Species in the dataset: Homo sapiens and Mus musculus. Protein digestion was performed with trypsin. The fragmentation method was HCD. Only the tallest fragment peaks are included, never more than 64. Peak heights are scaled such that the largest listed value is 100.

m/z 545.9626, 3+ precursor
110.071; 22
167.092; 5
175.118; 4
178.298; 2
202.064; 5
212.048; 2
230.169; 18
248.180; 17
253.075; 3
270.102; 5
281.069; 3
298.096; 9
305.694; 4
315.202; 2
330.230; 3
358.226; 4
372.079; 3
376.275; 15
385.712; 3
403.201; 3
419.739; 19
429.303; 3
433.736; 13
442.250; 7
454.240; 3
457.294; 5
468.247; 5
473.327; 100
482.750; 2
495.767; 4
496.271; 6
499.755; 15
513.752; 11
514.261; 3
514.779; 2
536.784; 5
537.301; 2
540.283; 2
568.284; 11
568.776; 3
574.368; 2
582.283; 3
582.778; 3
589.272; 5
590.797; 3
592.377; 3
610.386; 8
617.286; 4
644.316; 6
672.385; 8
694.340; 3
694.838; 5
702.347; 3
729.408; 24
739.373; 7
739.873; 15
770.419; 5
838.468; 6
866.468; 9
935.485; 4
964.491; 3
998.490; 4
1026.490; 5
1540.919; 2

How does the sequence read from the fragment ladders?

Neutral mass 1634.866 Da (precursor m/z 545.9626, 3+).

The y series is read from the C-terminus and starts from water plus a proton (19.018):
y1 376.275: +357.257 = K(+229.16)
y2 473.327: +97.052 = P
y3 610.386: +137.059 = H
y4 770.419: +160.033 = C(+57.02)
y6 964.491: +194.072 = possibly G + H
Going from the last y ion to the whole peptide (MH+): 671.38 = residues left unassigned

Reading from the N-terminal end, the b series starts at a proton (1.007):
b ion 358.226: +357.219 = possibly Q, or A + G, after taking off the terminal +229.16
b ion 457.294: +99.068 = V
b ion 672.385: +215.091 = possibly N + T, or Q + S
b ion 729.408: +57.023 = G
b ion 866.468: +137.060 = H
b ion 1026.490: +160.022 = C(+57.02)
The gap from the last b ion to the whole peptide (MH+, less water) is 591.37, which corresponds to residues left unassigned

So far the sequence reads <357.219>V<215.091>GHC(cam)HPK(tmt), with masses in place of the unread parts.

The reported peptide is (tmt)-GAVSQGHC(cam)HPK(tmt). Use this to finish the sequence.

357.219: (tmt)-GA, 357.222 by calculation
215.091: SQ, 215.091 by calculation
Its calculated mass is 1634.872 Da, and the precursor gives 1634.866.

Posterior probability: 99%
Explained peaks:
110.071 imm(H)
230.169 intact tag
270.102 int(HC(cam)-CO)
298.096 int(HC(cam))
305.694 y3 2+
330.230 a2
358.226 b2
376.275 y1
385.712 y4 2+
429.303 a3
433.736 b7 2+
454.240 y5 2+
457.294 b3
473.327 y2
482.750 y6 2+
513.752 b8 2+
540.283 prec-NH3 3+
582.283 b9 2+
592.377 y3-H2O
610.386 y3
672.385 b5
729.408 b6
770.419 y4
838.468 a7
866.468 b7
964.491 y6
1026.490 b8